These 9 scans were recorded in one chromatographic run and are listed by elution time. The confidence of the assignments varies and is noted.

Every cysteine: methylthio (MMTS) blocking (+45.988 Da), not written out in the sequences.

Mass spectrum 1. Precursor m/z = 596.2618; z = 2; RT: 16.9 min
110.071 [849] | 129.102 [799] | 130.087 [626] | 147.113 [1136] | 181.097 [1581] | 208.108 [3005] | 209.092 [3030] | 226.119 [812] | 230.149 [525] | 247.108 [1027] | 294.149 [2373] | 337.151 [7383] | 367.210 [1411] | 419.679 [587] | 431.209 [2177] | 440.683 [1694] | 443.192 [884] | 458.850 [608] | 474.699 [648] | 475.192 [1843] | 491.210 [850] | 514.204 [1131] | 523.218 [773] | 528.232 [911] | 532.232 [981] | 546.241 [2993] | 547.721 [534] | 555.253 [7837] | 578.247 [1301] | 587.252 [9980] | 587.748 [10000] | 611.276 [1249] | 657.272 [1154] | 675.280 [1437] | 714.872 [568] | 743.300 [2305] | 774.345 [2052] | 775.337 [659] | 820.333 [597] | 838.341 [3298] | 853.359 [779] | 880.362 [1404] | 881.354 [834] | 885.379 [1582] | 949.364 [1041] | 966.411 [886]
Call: QPQYEDHM[Oxidation]K - firm, 99%
Assigned peaks: 587.748 = prec-NH3++; 587.252 = prec-H2O++; 337.151 = b3-NH3+; 838.341 = y6+; 209.092 = b2-NH3+; 208.108 = b2-H2O+; 546.241 = y4+; 294.149 = y2+; 743.300 = b6-H2O+; 431.209 = y3+; 774.345 = y6-CH4SO+; 475.192 = y7-NH3++; 440.683 = b7-H2O++; 675.280 = y5+; 367.210 = y3-CH4SO+; 880.362 = b7-H2O+; 657.272 = y5-H2O+; 147.113 = y1+; 514.204 = b8-H2O++; 949.364 = y7-NH3+; 532.232 = y8++; 528.232 = y4-H2O+; 966.411 = y7+; 110.071 = imm(H); 881.354 = b7-NH3+; 226.119 = b2+; 129.102 = y1-H2O+; 523.218 = y8-H2O++; 474.699 = y7-H2O++; 130.087 = y1-NH3+; 820.333 = y6-H2O+; 419.679 = y6++; 230.149 = y2-CH4SO+

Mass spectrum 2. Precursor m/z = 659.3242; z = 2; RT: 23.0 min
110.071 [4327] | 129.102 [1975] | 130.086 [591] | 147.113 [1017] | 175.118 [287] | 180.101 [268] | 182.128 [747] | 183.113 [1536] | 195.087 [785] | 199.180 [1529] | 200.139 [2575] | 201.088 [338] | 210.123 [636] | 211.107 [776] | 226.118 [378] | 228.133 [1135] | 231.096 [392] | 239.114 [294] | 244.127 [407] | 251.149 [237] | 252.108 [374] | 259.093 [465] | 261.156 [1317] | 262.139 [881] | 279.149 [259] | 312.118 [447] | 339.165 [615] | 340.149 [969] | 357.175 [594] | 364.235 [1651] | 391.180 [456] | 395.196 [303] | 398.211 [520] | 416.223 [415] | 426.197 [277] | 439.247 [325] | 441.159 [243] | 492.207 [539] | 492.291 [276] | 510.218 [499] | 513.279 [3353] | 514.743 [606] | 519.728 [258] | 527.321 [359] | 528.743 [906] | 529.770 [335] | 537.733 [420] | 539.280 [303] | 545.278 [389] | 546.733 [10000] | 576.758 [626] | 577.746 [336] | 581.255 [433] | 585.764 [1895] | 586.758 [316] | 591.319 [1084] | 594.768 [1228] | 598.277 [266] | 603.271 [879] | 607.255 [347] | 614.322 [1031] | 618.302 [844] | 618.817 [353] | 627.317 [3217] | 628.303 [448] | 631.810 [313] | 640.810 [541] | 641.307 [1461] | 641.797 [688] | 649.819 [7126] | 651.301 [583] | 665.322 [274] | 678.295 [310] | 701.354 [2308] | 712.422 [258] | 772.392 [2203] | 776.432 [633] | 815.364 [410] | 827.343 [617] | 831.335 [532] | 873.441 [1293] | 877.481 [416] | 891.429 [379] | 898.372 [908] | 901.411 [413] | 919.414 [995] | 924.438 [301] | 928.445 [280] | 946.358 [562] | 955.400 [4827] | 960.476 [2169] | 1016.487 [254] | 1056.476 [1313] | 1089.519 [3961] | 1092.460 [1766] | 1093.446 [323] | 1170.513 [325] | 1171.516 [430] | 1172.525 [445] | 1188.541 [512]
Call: QVESTASTPGPSR via the M+1 peak - good, 90%
Assigned peaks: 649.819 = prec-H2O++; 1089.519 = y11+; 513.279 = y5+; 200.139 = a2+; 701.354 = y7+; 772.392 = y8+; 960.476 = y10+; 873.441 = y9+; 228.133 = b2+; 614.322 = y6+; 340.149 = b3-NH3+; 211.107 = b2-NH3+; 210.123 = b2-H2O+; 339.165 = b3-H2O+; 357.175 = b3+; 398.211 = y4-H2O+; 416.223 = y4+; 175.118 = y1+; 426.197 = b4-H2O+; 598.277 = b6-H2O+

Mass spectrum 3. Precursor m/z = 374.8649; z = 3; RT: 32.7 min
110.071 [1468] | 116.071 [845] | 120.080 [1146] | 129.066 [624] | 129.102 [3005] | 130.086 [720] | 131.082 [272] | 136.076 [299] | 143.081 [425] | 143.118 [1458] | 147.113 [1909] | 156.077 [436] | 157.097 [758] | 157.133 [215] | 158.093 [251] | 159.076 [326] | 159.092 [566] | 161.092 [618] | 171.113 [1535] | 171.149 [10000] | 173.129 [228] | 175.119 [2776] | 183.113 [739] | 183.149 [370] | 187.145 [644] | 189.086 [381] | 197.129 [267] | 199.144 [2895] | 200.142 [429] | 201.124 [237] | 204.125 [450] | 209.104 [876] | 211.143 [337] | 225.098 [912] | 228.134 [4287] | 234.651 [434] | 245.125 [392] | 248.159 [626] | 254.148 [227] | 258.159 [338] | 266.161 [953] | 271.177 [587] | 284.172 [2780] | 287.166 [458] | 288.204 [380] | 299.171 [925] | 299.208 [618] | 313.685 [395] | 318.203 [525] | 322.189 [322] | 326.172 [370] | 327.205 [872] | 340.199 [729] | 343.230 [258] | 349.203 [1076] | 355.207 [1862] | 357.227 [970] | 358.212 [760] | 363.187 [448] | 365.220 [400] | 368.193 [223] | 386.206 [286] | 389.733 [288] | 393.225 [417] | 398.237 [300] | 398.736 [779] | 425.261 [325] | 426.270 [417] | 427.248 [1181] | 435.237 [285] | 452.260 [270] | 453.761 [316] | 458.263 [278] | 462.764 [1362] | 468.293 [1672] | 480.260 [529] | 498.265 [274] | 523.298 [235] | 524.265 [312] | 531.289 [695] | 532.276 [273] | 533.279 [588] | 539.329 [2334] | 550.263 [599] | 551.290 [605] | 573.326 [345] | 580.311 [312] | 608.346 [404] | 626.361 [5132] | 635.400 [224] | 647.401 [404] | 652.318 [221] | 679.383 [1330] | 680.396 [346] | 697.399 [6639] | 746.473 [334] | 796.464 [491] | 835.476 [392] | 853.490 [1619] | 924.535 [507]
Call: SHPLDPIDTK - good, 90%
Assigned peaks: 129.102 = y1-H2O+; 147.113 = y1+; 110.071 = imm(H); 225.098 = b2+; 116.071 = y2-NH3++; 130.086 = y1-NH3+; 248.159 = y2+; 550.263 = b5+; 287.166 = y5++; 363.187 = y3+; 573.326 = y5+; 435.237 = b4+; 458.263 = y4-H2O+
Likely interfering peptide: VVAGVASALAHK (3+), giving 199.144 = b2+; 284.172 = y2+; 327.205 = b4+; 355.207 = y3+; 426.270 = b5+; 468.293 = y4+; 539.329 = y5+; 626.361 = y6+; 697.399 = y7+; 796.464 = y8+; 853.490 = y9+

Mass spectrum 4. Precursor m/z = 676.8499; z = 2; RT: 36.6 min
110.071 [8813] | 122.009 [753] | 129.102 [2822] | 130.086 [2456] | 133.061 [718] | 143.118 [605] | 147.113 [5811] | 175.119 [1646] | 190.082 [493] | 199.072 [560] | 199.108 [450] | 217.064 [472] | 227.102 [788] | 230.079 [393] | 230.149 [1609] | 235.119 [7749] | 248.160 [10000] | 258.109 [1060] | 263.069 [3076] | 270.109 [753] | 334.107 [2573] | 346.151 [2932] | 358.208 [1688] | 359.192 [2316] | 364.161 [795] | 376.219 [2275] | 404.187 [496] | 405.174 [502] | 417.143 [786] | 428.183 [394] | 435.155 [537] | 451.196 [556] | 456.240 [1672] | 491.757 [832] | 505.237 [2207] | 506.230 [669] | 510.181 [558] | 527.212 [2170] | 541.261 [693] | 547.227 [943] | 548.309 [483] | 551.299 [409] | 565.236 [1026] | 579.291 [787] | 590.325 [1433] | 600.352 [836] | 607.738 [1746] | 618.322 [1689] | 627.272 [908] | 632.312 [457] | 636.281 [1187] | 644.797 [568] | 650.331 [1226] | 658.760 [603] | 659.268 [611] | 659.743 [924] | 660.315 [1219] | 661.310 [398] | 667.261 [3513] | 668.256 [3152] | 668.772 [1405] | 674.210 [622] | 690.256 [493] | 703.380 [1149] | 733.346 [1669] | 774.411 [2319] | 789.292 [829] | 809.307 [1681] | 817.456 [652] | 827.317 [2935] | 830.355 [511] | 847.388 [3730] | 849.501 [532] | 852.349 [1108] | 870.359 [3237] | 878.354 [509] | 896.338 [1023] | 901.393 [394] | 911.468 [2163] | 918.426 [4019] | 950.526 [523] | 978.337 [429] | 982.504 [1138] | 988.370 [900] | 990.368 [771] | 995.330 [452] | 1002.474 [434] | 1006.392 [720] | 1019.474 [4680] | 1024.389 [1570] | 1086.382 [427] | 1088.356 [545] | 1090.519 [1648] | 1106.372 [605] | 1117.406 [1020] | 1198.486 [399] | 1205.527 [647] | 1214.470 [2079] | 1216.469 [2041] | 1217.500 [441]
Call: AGELAHAQEALSR - firm, 99%
Assigned peaks: 110.071 = imm(H); 774.411 = y7+; 911.468 = y8+; 358.208 = y3-NH3+; 456.240 = y8++; 175.119 = y1+; 650.331 = b7+; 703.380 = y6+; 982.504 = y9+; 258.109 = b3+; 491.757 = y9++; 579.291 = b6+; 548.309 = y10++; 632.312 = b7-H2O+

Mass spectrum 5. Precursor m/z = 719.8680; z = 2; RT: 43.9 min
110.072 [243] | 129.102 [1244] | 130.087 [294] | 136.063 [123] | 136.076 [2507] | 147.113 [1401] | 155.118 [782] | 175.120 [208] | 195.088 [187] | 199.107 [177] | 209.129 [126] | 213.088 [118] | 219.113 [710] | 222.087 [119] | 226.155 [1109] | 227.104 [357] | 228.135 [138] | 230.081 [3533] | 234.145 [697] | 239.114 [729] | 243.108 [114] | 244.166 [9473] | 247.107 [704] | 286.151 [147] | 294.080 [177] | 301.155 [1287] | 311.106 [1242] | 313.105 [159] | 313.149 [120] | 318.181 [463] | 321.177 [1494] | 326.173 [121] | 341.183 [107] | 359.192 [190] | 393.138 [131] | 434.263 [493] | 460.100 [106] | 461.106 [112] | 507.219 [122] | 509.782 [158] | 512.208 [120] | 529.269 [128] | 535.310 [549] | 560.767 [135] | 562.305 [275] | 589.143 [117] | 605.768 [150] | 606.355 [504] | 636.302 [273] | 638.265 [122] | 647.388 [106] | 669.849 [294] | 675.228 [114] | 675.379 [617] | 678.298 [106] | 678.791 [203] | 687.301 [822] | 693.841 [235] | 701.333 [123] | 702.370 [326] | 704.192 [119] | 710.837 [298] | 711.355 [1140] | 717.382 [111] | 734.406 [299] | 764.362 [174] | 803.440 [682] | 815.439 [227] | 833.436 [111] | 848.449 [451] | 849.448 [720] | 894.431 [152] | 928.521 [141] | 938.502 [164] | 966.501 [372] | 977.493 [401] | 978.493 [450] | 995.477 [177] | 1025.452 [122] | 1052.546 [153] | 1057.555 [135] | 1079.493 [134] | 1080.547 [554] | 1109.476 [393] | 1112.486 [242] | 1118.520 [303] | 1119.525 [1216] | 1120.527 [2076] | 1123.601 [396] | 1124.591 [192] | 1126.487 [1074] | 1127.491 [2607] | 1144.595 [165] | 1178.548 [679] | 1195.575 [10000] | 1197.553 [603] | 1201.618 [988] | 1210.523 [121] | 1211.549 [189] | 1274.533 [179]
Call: REYLLQYNDPK - firm, 99%
Assigned peaks: 1195.575 = b9+; 244.166 = y2+; 136.076 = imm(Y); 147.113 = y1+; 129.102 = y1-H2O+; 711.355 = prec-NH3++; 226.155 = y2-H2O+; 803.440 = b6+; 1178.548 = b9-NH3+; 675.379 = b5+; 1080.547 = b8+; 966.501 = b7+; 130.087 = y1-NH3+; 636.302 = y5+; 359.192 = y3+; 764.362 = y6+; 1052.546 = a8+; 286.151 = b2+; 393.138 = internal YND; 213.088 = internal DP; 341.183 = y3-H2O+; 647.388 = a5+
Likely interfering peptide: YM[Oxidation]CENQATISSK (2+), giving 234.145 = y2+; 311.106 = b2+; 321.177 = y3+; 434.263 = y4+; 460.100 = b3+; 535.310 = y5+; 589.143 = b4+; 734.406 = y7+; 848.449 = y8+; 977.493 = y9+; 1126.487 = y10+

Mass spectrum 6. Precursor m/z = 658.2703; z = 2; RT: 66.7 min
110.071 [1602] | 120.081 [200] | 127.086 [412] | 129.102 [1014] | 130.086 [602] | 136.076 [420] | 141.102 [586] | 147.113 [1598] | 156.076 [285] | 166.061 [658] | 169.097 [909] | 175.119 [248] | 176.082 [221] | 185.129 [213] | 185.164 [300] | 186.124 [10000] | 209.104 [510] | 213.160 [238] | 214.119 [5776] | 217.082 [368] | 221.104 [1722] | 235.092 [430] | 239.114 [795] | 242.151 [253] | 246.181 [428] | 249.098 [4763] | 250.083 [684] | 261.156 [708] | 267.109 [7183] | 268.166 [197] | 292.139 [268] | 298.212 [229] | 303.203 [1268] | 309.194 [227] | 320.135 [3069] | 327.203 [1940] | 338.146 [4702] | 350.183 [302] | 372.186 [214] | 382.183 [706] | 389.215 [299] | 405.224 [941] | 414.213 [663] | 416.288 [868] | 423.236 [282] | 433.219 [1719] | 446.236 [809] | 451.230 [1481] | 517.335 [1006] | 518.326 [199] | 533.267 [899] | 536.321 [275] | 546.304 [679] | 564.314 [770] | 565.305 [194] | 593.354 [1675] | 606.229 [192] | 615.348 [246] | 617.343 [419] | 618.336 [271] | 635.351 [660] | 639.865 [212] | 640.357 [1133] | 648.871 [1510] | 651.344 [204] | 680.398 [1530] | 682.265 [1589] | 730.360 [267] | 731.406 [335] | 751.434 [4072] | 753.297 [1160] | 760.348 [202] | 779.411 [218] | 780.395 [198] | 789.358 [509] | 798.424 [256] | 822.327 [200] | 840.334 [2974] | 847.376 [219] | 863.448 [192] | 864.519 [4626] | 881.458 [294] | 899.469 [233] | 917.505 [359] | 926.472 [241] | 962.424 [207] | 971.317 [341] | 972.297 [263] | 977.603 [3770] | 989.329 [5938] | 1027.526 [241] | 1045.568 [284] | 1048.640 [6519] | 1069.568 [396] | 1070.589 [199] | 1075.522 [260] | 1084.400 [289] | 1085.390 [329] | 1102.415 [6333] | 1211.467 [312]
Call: NVLCSACSGQGGK - firm, 99%
Assigned peaks: 186.124 = a2+; 1102.415 = y11+; 989.329 = y10+; 214.119 = b2+; 840.334 = y9+; 327.203 = b3+; 147.113 = y1+; 682.265 = y7+; 753.297 = y8+; 129.102 = y1-H2O+; 533.267 = y6+; 446.236 = y5+; 261.156 = y3+; 130.086 = y1-NH3+; 971.317 = y10-H2O+; 1085.390 = y11-NH3+; 389.215 = y4+; 1084.400 = y11-H2O+; 972.297 = y10-NH3+; 309.194 = b3-H2O+; 372.186 = y4-NH3+; 822.327 = y9-H2O+
Likely interfering peptide: EHALLAYTLGVK (2+), giving 246.181 = y2+; 267.109 = b2+; 303.203 = y3+; 338.146 = b3+; 416.288 = y4+; 451.230 = b4+; 517.335 = y5+; 564.314 = b5+; 635.351 = b6+; 680.398 = y6+; 751.434 = y7+; 864.519 = y8+; 977.603 = y9+; 1048.640 = y10+; 1069.568 = b10+

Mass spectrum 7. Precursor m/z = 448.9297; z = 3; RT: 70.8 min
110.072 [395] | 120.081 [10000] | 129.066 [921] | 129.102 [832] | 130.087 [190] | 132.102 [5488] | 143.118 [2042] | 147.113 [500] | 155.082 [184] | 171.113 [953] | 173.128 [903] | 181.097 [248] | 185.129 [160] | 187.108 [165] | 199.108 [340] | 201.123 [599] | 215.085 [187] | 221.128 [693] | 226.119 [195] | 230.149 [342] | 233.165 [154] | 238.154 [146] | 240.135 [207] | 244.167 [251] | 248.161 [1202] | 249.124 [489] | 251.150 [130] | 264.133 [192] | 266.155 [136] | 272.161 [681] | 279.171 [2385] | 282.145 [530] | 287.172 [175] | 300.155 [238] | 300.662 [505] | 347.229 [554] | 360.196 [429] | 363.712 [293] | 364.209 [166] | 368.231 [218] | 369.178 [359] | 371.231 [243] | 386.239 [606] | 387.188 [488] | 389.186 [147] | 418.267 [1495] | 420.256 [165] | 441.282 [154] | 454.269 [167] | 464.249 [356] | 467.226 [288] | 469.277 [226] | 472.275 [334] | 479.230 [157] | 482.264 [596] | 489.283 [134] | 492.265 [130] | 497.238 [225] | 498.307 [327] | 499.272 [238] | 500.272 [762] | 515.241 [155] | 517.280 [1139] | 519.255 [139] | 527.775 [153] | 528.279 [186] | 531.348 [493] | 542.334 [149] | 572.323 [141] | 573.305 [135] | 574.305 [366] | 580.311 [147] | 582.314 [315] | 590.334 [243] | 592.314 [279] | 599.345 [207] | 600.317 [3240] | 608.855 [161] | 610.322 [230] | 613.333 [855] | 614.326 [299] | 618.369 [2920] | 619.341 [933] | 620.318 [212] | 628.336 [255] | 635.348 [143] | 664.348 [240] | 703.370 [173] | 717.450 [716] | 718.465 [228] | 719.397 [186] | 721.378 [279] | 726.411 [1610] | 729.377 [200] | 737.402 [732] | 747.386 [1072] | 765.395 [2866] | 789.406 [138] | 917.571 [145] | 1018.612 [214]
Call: GAPTTSLVSIAVTK - good, 90%
Assigned peaks: 418.267 = y4+; 248.161 = y2+; 129.066 = b2+; 129.102 = y1-H2O+; 717.450 = y7+; 201.123 = y4-NH3++; 347.229 = y3+; 147.113 = y1+; 531.348 = y5+; 230.149 = y2-H2O+; 628.336 = b7+; 610.322 = b7-H2O+; 497.238 = b6-H2O+; 1018.612 = y10+; 226.119 = b3+; 130.087 = y1-NH3+; 608.855 = y12++; 515.241 = b6+; 917.571 = y9+
Likely interfering peptide: KGTVMTFL (2+), giving 132.102 = y1+; 279.171 = y2+; 287.172 = b3+; 386.239 = b4+; 517.280 = b5+; 765.395 = b7+

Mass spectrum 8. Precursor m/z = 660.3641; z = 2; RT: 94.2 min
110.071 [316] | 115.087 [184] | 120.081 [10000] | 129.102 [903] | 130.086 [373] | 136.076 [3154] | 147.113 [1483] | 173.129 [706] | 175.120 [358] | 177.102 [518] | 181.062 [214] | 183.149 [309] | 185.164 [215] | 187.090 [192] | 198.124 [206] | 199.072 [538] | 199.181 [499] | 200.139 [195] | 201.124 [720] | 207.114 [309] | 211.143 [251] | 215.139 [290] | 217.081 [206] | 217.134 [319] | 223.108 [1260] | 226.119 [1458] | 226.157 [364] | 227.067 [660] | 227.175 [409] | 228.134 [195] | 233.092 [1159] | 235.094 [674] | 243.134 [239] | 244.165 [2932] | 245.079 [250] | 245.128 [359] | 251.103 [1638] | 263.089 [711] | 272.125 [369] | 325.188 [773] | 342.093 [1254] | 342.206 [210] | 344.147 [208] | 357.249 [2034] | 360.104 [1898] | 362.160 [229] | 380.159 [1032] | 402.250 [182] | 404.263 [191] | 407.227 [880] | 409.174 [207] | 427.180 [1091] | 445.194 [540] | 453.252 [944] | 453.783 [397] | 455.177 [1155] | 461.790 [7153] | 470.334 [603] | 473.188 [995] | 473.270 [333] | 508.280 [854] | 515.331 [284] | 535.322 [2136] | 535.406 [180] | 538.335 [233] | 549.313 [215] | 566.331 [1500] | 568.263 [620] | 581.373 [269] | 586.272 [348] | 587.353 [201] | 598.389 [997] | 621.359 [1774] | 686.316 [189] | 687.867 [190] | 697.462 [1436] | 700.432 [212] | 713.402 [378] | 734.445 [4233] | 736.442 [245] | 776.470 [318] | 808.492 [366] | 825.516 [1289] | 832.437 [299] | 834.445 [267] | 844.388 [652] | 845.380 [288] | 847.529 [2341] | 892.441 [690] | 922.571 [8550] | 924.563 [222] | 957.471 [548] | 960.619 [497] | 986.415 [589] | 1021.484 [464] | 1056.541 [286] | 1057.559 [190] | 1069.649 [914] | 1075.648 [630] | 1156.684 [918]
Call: EDDLIILTYPK - firm, 99%
Assigned peaks: 734.445 = y6+; 136.076 = imm(Y); 244.165 = y2+; 847.529 = y7+; 360.104 = b3+; 621.359 = y5+; 147.113 = y1+; 342.093 = b3-H2O+; 455.177 = b4-H2O+; 473.188 = b4+; 129.102 = y1-H2O+; 407.227 = y3+; 508.280 = y4+; 227.067 = b2-H2O+; 1075.648 = y9+; 568.263 = b5-H2O+; 445.194 = a4+; 960.619 = y8+; 130.086 = y1-NH3+; 226.157 = y2-H2O+; 586.272 = b5+; 245.079 = b2+; 344.147 = internal DDL; 217.081 = a2+
Likely interfering peptide: YSFPQVQLPLK (2+), giving 251.103 = b2+; 357.249 = y3+; 470.334 = y4+; 598.389 = y5+; 697.462 = y6+; 825.516 = y7+; 922.571 = y8+

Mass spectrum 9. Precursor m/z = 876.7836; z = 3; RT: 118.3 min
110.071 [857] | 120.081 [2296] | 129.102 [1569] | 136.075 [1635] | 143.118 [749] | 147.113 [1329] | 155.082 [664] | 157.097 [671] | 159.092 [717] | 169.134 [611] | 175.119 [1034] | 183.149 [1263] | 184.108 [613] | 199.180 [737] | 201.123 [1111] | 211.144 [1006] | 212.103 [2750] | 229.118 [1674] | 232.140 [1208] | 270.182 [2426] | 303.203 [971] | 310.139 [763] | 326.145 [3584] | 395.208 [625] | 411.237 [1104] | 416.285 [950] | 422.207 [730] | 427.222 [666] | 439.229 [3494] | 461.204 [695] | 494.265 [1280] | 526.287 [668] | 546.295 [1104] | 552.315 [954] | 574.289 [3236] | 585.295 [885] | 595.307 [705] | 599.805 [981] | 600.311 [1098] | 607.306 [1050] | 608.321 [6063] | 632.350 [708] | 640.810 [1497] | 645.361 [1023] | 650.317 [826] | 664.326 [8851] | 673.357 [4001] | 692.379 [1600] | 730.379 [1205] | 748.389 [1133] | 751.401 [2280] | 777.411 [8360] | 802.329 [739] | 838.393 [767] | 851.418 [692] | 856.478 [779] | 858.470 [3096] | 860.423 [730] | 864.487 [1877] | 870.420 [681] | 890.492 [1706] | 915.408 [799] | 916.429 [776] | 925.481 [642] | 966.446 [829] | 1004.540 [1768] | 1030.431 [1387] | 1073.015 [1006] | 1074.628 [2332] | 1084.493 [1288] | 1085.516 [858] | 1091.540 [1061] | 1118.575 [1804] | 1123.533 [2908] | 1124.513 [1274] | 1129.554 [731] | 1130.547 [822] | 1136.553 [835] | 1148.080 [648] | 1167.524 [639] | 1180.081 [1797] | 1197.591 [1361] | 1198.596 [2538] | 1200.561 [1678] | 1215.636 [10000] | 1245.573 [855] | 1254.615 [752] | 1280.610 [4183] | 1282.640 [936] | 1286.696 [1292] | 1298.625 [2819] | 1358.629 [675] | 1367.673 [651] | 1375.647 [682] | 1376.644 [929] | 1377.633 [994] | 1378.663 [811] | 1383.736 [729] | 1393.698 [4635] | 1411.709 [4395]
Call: GVILTSERPGIFSAGLDLM[Oxidation]EMYGR - tentative, 55%; GVILTSERPGIFSAGLDLMEM[Oxidation]YGR - speculative, 35%
Assigned peaks, taking the likeliest candidate: 1123.533 = y20++; 270.182 = b3+; 120.081 = imm(F); 1180.081 = y21++; 1200.561 = y10+; 136.075 = imm(Y); 129.102 = a2+; 1030.431 = y8+; 232.140 = y2+; 1091.540 = y20-CH4SO++; 175.119 = y1+; 1073.015 = y19++; 915.408 = y7+; 856.478 = b8+; 838.393 = y15++; 802.329 = y6+; 1358.629 = y12+; 157.097 = b2+; 1148.080 = y21-CH4SO++; 395.208 = y3+

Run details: Species: Rattus norvegicus. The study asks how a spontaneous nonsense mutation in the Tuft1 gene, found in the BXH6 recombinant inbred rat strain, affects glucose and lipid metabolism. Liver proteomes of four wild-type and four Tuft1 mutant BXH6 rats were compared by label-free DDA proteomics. Sample details: strain: BXH6 recombinant inbred; material: liver; genotype: Tuft1 nonsense mutant. Protein digestion was performed with trypsin. Recorded with HCD fragmentation (instrument: Orbitrap Exploris 480).